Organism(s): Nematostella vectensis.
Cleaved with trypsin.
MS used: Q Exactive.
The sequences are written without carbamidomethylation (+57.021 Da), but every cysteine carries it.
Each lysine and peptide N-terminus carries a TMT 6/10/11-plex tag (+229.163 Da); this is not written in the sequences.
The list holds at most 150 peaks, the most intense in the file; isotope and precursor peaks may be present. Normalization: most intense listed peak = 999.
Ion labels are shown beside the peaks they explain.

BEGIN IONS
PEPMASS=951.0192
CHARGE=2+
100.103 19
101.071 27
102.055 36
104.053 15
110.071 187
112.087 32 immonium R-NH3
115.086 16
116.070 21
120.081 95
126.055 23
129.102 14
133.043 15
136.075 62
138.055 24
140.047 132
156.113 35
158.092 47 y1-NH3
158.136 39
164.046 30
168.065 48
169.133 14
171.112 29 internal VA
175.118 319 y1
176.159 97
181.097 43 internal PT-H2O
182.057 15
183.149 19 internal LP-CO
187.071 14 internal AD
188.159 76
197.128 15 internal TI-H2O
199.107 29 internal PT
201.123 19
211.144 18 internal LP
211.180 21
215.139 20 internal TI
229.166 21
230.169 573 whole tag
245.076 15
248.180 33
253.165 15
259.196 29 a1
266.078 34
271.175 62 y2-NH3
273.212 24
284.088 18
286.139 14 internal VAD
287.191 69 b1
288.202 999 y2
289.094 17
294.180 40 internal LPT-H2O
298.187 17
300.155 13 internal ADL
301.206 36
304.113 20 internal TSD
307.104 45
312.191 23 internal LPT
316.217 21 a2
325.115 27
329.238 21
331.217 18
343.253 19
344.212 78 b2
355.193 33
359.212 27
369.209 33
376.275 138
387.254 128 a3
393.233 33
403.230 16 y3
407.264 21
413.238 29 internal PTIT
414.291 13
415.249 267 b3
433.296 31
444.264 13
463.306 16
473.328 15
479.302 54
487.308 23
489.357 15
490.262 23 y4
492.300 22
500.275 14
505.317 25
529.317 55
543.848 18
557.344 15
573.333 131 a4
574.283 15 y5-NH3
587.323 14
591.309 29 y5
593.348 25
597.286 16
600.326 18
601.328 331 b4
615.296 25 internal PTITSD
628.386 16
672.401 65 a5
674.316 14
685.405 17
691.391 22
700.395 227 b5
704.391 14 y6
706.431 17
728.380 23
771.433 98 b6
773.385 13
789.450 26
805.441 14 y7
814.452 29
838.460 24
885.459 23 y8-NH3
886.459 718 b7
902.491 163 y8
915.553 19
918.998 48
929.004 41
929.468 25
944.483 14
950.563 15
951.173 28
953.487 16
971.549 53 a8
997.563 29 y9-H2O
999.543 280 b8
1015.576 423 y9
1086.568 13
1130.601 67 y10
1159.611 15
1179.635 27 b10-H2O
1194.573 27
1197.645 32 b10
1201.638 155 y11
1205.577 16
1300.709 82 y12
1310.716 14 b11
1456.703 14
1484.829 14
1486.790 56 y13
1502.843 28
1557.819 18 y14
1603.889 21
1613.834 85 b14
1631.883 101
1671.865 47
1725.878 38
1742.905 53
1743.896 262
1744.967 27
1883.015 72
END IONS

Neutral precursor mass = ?
1900.024 Da, obtained as 2 × (m/z − 1.00728).

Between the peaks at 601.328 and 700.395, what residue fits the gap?
Delta = 99.067; match: valine (V) (residue mass 99.068).

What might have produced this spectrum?
- GGAWVADLPTITSDIR - almost certain, 99%